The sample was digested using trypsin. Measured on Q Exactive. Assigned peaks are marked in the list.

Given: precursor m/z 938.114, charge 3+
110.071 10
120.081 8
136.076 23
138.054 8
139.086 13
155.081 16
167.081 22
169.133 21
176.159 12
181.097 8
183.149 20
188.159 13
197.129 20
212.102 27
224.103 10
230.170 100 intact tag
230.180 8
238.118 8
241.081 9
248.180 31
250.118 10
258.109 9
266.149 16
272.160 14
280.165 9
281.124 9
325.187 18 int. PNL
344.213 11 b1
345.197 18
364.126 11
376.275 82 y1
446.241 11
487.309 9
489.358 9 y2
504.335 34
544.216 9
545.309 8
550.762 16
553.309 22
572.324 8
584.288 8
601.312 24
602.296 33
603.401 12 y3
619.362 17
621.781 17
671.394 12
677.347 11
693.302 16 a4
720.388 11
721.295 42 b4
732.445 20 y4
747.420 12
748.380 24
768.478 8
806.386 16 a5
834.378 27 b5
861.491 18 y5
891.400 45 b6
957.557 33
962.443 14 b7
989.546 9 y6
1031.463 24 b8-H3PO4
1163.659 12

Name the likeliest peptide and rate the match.
[TMT6plex]-NC[Carbamidomethyl]GC[Carbamidomethyl]LGAS[Phospho]PNLEQLQEENLK[TMT6plex] (0.90)

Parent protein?
Arginine--tRNA ligase, cytoplasmic (RARS1, P54136), residues 31 to 50.

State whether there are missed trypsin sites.
Zero missed sites.

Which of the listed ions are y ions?
y1, y2, y3, y4, y5 and y6.